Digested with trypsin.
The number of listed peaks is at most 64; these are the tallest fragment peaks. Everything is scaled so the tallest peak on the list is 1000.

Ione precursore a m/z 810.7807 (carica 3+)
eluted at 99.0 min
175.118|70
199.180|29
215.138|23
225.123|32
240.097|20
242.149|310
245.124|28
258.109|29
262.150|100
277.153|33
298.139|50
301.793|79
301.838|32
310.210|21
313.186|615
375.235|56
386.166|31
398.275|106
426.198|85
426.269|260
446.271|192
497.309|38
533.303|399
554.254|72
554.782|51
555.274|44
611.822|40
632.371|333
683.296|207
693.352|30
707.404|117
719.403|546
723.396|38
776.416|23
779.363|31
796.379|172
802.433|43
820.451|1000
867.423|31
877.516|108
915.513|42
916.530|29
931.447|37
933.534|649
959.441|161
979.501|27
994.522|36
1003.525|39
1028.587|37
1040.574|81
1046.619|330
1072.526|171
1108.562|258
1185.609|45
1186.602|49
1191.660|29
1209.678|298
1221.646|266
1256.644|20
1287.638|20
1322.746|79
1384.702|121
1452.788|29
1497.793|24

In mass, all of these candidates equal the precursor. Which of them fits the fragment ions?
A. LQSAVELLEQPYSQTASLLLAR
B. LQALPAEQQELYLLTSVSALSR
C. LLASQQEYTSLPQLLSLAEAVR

It is B, LQALPAEQQELYLLTSVSALSR. Matched b and y ions per candidate: 2 for A, 19 for B and 1 for C.

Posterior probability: 0.99
Annotation:
y8	820.45
y9	933.53
b3	313.19
y7	719.40
y5	533.30
y6	632.37
y10	1046.62
b2	242.15
y11	1209.68
b11	1221.65
b4	426.27
b10	1108.56
PAEQQE internal	683.30
y4	446.27
b12	1384.70
a4	398.28
y2	262.15
PAEQ internal	426.20
PAEQQ internal	554.25
y1	175.12
y3	375.24
PAE internal	298.14
y8-18	802.43
b7	723.40
y18-17^2+	994.52
LY internal	277.15
b2-17	225.12
EQQ internal	386.17
y11-18	1191.66
EQ internal	258.11
y2-17	245.12
b13	1497.79
LT internal	215.14
EQ-18 internal	240.10